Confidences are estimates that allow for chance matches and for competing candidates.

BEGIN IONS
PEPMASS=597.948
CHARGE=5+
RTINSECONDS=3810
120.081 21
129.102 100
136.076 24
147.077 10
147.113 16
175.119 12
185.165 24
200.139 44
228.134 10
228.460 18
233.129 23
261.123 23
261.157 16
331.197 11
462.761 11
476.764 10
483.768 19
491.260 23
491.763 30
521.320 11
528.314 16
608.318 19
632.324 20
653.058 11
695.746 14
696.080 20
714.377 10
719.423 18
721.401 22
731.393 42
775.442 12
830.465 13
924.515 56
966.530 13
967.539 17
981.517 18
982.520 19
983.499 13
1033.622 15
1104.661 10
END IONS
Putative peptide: SSSLKEVVAGAPRPGLLSLAKPLDAPAVNK
Posterior probability: 90%
Runners-up: none
Elemental formula: C133H229N37O40 | Monoisotopic mass: 2984.7023 Da | Backbone bonds with an ion: 11 of 29 | Protein's organism: Homo sapiens | Neutral mass: 2984.704 Da
Explained peaks: y1 (147.113); y2 (261.157); y5 (528.314); y7 (714.377); y9 (924.515); y9²⁺ (462.761); y19³⁺ (653.058); y21³⁺ (695.746); y22³⁺ (719.423); b6 (632.324); b7 (731.393); b8 (830.465); b16²⁺ (775.442); y1-H2O (129.102); a2 (147.077); int VAG (228.134); int PRPGL (521.320); y21³⁺ 13C (696.080)

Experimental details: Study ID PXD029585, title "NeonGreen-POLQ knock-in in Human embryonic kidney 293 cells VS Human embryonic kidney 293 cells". Derived from Homo sapiens. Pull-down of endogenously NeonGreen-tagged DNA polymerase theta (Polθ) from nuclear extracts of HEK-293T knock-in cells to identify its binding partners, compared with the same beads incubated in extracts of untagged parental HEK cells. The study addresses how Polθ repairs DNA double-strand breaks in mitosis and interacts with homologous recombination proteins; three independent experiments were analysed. The digest was prepared with trypsin. MS instrument: Orbitrap Exploris 480 | fragmentation: HCD.